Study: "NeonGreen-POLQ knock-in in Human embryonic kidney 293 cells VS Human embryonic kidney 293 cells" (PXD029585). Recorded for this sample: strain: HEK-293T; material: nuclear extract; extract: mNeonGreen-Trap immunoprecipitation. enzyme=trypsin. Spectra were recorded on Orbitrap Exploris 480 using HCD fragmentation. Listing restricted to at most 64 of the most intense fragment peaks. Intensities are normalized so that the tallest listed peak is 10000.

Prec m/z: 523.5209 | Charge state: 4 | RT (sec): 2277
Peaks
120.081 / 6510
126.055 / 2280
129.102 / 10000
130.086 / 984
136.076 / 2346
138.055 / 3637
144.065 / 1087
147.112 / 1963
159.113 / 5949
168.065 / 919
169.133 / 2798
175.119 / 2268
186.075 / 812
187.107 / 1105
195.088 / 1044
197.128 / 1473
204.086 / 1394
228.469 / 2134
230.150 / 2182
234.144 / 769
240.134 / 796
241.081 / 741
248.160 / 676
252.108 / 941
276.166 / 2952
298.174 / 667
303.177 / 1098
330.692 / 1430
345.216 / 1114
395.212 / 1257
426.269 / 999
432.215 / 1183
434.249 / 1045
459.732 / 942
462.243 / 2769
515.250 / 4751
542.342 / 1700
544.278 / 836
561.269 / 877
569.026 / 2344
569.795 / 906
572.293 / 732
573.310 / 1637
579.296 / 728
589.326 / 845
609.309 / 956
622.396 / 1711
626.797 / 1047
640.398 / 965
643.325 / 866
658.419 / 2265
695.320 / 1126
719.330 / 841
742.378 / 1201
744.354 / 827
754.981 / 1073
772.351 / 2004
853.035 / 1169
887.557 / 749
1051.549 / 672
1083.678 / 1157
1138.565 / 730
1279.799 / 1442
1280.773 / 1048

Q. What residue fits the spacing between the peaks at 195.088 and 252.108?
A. Gap of 57.020 observed, consistent with residue mass 57.021 for glycine (G).

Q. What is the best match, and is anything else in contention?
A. HGGPLFSEKSPDHIQLNSK, 0.99

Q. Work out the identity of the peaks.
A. 129.102 [y1-H2O] | 120.081 [imm F] | 462.243 [b5] | 147.112 [y1] | 695.320 [b13^2+] | 626.797 [b12^2+] | 434.249 [a5] | 195.088 [b2] | 130.086 [y1-NH3] | 609.309 [b6] | 252.108 [b3] | 569.795 [y10^2+] | 589.326 [y5] | 234.144 [y2] | 572.293 [y5-NH3] | 1138.565 [y10] | 1051.549 [y9]

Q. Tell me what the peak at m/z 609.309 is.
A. For m/z 609.309, the assignment is b6: the first 6 residues (HGGPLF), charge 1+.

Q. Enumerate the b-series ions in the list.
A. b2, b3, b5, b6, b12 and b13.

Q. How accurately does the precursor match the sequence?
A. Taking 523.5209 as the calculated m/z, the error equals 0.0 ppm.

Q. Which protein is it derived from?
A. Ras-related protein Rab-43 (RAB43, Q86YS6), residues 184 to 202.